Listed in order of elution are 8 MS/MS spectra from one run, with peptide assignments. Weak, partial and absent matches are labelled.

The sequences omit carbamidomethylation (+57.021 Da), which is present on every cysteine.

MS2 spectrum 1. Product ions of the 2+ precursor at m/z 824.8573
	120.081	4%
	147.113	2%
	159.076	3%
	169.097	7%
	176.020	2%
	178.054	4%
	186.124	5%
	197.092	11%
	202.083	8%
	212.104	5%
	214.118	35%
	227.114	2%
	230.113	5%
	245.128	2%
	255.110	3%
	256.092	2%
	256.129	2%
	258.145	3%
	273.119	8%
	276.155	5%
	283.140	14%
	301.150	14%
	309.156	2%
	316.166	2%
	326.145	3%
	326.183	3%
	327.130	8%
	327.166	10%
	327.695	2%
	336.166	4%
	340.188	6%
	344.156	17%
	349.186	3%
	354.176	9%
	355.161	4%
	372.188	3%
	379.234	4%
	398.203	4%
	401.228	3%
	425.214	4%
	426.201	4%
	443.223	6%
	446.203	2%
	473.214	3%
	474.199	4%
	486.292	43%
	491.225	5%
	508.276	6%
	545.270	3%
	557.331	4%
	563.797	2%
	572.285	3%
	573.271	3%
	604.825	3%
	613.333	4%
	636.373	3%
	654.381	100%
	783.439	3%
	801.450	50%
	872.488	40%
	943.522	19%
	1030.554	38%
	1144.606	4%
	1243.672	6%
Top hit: unknown

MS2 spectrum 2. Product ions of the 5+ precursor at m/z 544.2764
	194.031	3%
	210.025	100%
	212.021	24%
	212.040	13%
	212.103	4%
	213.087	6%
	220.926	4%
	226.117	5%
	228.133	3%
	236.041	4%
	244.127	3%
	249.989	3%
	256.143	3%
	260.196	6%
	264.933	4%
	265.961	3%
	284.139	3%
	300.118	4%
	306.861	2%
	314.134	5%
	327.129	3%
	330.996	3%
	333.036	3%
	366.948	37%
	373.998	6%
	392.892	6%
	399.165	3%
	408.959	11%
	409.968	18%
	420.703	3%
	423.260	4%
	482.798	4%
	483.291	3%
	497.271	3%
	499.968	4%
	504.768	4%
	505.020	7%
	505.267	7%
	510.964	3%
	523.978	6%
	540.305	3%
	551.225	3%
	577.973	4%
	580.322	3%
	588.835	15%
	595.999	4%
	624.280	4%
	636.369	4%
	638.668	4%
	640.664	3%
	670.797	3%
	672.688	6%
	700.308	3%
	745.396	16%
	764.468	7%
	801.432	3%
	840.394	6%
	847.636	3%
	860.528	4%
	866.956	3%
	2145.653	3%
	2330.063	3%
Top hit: DPNMKNPWDKPTDPDSIKNVYLK isolated at M+2
P(correct): 0.99
PTMs: none; Order taken from the database: D1-P2, M4-N6, P7-W8, D9-K10, P11-D13, S16-I17, N19-V20, L22-K23
Fragment ions:
	194.031	3% n/a
	210.025	100% n/a
	212.021	24% n/a
	212.040	13% n/a
	212.103	4% n/a
	213.087	6% b2
	220.926	4% n/a
	226.117	5% n/a
	228.133	3% n/a
	236.041	4% n/a
	244.127	3% n/a
	249.989	3% n/a
	256.143	3% n/a
	260.196	6% y2
	264.933	4% n/a
	265.961	3% n/a
	284.139	3% n/a
	300.118	4% internal PDS
	306.861	2% n/a
	314.134	5% internal PTD
	327.129	3% b3
	330.996	3% n/a
	333.036	3% n/a
	366.948	37% n/a
	373.998	6% n/a
	392.892	6% y10+++
	399.165	3% internal PWD
	408.959	11% n/a
	409.968	18% n/a
	420.703	3% n/a
	423.260	4% y3
	482.798	4% y8++
	483.291	3% n/a
	497.271	3% y13+++
	499.968	4% n/a
	504.768	4% n/a
	505.020	7% n/a
	505.267	7% n/a
	510.964	3% n/a
	523.978	6% n/a
	540.305	3% y9++
	551.225	3% n/a
	577.973	4% n/a
	580.322	3% y10-NH3++
	588.835	15% y10++
	595.999	4% n/a
	624.280	4% n/a
	636.369	4% y5
	638.668	4% n/a
	640.664	3% n/a
	670.797	3% n/a
	672.688	6% y17+++
	700.308	3% b6
	745.396	16% y13++
	764.468	7% y6
	801.432	3% n/a
	840.394	6% n/a
	847.636	3% n/a
	860.528	4% y7-NH3
	866.956	3% y15++
	2145.653	3% n/a
	2330.063	3% n/a

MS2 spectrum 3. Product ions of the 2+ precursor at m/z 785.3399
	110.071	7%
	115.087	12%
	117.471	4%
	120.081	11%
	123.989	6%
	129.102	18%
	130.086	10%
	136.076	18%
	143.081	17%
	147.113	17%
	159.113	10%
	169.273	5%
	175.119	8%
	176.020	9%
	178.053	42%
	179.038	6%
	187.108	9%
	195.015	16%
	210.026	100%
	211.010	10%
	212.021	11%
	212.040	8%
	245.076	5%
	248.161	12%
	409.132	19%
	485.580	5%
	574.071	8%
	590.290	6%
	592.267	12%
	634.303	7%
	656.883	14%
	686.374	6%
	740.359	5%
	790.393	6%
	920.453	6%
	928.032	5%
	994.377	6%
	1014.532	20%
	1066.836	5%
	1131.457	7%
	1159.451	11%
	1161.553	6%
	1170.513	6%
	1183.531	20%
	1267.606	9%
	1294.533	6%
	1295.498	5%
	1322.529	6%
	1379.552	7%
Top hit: AAEDPEFETFYTK, carrying a sodium ion in place of a proton (+21.982 Da) at an undetermined site
P(correct): 0.40
Not ruled out: something unlisted, probability 0.60
Fragment ions:
	110.071	7% n/a
	115.087	12% a2
	117.471	4% n/a
	120.081	11% immonium F
	123.989	6% n/a
	129.102	18% y1-H2O
	130.086	10% y1-NH3
	136.076	18% immonium Y
	143.081	17% b2
	147.113	17% y1
	159.113	10% n/a
	169.273	5% n/a
	175.119	8% n/a
	176.020	9% n/a
	178.053	42% n/a
	179.038	6% n/a
	187.108	9% n/a
	195.015	16% n/a
	210.026	100% n/a
	211.010	10% n/a
	212.021	11% n/a
	212.040	8% n/a
	245.076	5% n/a
	248.161	12% y2
	409.132	19% b4
	485.580	5% n/a
	574.071	8% n/a
	590.290	6% n/a
	592.267	12% n/a
	634.303	7% n/a
	656.883	14% n/a
	686.374	6% n/a
	740.359	5% n/a
	790.393	6% n/a
	920.453	6% n/a
	928.032	5% n/a
	994.377	6% b9-H2O
	1014.532	20% n/a
	1066.836	5% n/a
	1131.457	7% a10
	1159.451	11% b10
	1161.553	6% y9
	1170.513	6% n/a
	1183.531	20% n/a
	1267.606	9% n/a
	1294.533	6% n/a
	1295.498	5% n/a
	1322.529	6% b11
	1379.552	7% n/a

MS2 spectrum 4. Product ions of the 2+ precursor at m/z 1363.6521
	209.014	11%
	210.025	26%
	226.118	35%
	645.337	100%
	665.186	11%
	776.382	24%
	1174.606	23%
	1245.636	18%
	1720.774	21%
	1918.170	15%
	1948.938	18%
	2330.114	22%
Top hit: GNPQPVNAAGVESGSDAPTSLMPGLCAK isolated at M+1
P(correct): 0.50
Not ruled out: GNPQPVN(deam)AAGVESGSDAPTSLMPGLCAK, probability 0.05; something unlisted, probability 0.45
Deamidation and a 13C precursor both add about 1 Da.
Fragment ions (best match):
	209.014	11% n/a
	210.025	26% n/a
	226.118	35% internal PQ
	645.337	100% y6
	665.186	11% n/a
	776.382	24% y7
	1174.606	23% y11
	1245.636	18% y12
	1720.774	21% y17
	1918.170	15% n/a
	1948.938	18% n/a
	2330.114	22% b25-H2O

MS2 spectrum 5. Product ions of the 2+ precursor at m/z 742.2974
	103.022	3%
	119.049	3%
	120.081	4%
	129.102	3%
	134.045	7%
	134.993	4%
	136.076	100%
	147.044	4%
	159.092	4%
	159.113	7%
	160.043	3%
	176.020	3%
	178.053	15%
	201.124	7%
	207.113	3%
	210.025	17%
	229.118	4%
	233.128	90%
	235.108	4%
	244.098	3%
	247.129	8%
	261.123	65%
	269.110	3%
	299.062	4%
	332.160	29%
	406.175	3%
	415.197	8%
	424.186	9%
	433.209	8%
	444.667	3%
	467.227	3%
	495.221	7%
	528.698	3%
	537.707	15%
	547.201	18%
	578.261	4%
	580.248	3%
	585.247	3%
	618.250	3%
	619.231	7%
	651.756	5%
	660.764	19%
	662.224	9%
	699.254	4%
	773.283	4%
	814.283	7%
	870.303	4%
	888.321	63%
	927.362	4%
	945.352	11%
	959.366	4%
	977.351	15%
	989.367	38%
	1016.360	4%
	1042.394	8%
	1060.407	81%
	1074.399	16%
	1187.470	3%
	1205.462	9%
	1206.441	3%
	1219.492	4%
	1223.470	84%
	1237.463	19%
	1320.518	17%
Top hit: YPYATPEDYDLD + a sodium ion in place of a proton (+21.982 Da) (site open)
P(correct): 0.90
Fragment ions:
	103.022	3% n/a
	119.049	3% n/a
	120.081	4% n/a
	129.102	3% n/a
	134.045	7% y1
	134.993	4% n/a
	136.076	100% immonium Y
	147.044	4% n/a
	159.092	4% n/a
	159.113	7% n/a
	160.043	3% n/a
	176.020	3% n/a
	178.053	15% n/a
	201.124	7% n/a
	207.113	3% internal YA-CO
	210.025	17% n/a
	229.118	4% y2-H2O
	233.128	90% a2
	235.108	4% internal YA
	244.098	3% n/a
	247.129	8% y2
	261.123	65% b2
	269.110	3% n/a
	299.062	4% n/a
	332.160	29% internal PYA
	406.175	3% b3-H2O
	415.197	8% n/a
	424.186	9% b3
	433.209	8% internal PYAT
	444.667	3% n/a
	467.227	3% a4
	495.221	7% b4
	528.698	3% n/a
	537.707	15% n/a
	547.201	18% y4
	578.261	4% b5-H2O
	580.248	3% n/a
	585.247	3% n/a
	618.250	3% n/a
	619.231	7% n/a
	651.756	5% n/a
	660.764	19% n/a
	662.224	9% y5
	699.254	4% n/a
	773.283	4% n/a
	814.283	7% n/a
	870.303	4% n/a
	888.321	63% y7
	927.362	4% n/a
	945.352	11% n/a
	959.366	4% n/a
	977.351	15% n/a
	989.367	38% y8
	1016.360	4% n/a
	1042.394	8% y9-H2O
	1060.407	81% y9
	1074.399	16% n/a
	1187.470	3% n/a
	1205.462	9% y10-H2O
	1206.441	3% n/a
	1219.492	4% n/a
	1223.470	84% y10
	1237.463	19% b10
	1320.518	17% y11

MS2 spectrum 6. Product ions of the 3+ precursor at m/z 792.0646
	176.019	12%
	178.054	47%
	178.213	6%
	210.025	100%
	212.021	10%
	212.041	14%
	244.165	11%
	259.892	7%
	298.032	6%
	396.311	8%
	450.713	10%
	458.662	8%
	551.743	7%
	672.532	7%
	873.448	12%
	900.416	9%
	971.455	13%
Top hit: ASRVENQDAIDTSIVNMLGDPK isolated at M+1
P(correct): 0.60
Not ruled out: something unlisted, probability 0.40
Fragment ions:
	176.019	12% n/a
	178.054	47% n/a
	178.213	6% n/a
	210.025	100% n/a
	212.021	10% n/a
	212.041	14% n/a
	244.165	11% y2
	259.892	7% n/a
	298.032	6% n/a
	396.311	8% n/a
	450.713	10% b8++
	458.662	8% n/a
	551.743	7% n/a
	672.532	7% n/a
	873.448	12% y8
	900.416	9% b8
	971.455	13% b9

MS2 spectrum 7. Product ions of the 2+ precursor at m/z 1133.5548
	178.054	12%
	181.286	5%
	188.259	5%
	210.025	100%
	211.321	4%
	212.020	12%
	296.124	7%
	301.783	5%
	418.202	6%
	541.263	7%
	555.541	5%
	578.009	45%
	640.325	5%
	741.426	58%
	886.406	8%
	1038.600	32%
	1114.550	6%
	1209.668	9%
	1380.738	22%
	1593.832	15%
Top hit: DMPESLNVGNGNPSIPIINER
P(correct): 0.90
PTMs: none; Mass error: -4.8 ppm; Termini: one end was not made by the enzyme; Order taken from the database: D1-L6, N7-V8, G9-N10, G11-N12, P13-I15, P16-I18, N19-R21
Fragment ions:
	178.054	12% n/a
	181.286	5% n/a
	188.259	5% n/a
	210.025	100% n/a
	211.321	4% n/a
	212.020	12% n/a
	296.124	7% n/a
	301.783	5% n/a
	418.202	6% y3
	541.263	7% internal PESLN
	555.541	5% n/a
	578.009	45% n/a
	640.325	5% n/a
	741.426	58% y6
	886.406	8% b8
	1038.600	32% y9
	1114.550	6% n/a
	1209.668	9% y11
	1380.738	22% y13
	1593.832	15% y15

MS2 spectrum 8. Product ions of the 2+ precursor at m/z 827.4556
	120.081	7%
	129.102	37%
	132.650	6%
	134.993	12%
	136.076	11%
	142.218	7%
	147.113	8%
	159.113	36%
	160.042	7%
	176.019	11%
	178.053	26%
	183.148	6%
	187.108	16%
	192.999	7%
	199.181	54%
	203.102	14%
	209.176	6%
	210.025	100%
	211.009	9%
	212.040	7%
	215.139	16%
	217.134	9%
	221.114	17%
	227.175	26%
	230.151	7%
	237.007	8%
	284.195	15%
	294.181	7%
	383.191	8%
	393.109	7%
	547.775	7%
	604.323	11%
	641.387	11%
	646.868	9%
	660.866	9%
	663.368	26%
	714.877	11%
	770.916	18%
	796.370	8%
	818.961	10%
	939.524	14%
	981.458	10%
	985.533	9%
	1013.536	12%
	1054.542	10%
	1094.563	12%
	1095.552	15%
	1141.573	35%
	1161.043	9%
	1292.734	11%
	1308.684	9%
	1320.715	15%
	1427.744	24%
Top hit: ILGTKSDYLPPILTT and a sodium ion in place of a proton (+21.982 Da), position not fixed by the fragments
P(correct): 0.90
Fragment ions:
	120.081	7% n/a
	129.102	37% n/a
	132.650	6% n/a
	134.993	12% n/a
	136.076	11% immonium Y
	142.218	7% n/a
	147.113	8% n/a
	159.113	36% n/a
	160.042	7% n/a
	176.019	11% n/a
	178.053	26% n/a
	183.148	6% n/a
	187.108	16% n/a
	192.999	7% n/a
	199.181	54% a2
	203.102	14% y2-H2O
	209.176	6% n/a
	210.025	100% n/a
	211.009	9% n/a
	212.040	7% n/a
	215.139	16% n/a
	217.134	9% n/a
	221.114	17% y2
	227.175	26% b2
	230.151	7% n/a
	237.007	8% n/a
	284.195	15% b3
	294.181	7% n/a
	383.191	8% n/a
	393.109	7% n/a
	547.775	7% n/a
	604.323	11% b11++
	641.387	11% y6
	646.868	9% n/a
	660.866	9% b12++
	663.368	26% n/a
	714.877	11% n/a
	770.916	18% y14++
	796.370	8% n/a
	818.961	10% n/a
	939.524	14% n/a
	981.458	10% n/a
	985.533	9% a9
	1013.536	12% b9
	1054.542	10% y9
	1094.563	12% n/a
	1095.552	15% n/a
	1141.573	35% y10
	1161.043	9% n/a
	1292.734	11% n/a
	1308.684	9% n/a
	1320.715	15% b12
	1427.744	24% y13

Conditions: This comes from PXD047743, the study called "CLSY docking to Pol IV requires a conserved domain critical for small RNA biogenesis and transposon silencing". The sample originates from Arabidopsis thaliana. The sample: material: flowers, immunoprecipitated. Enzymatic digestion was performed using trypsin. Instrument | Q Exactive.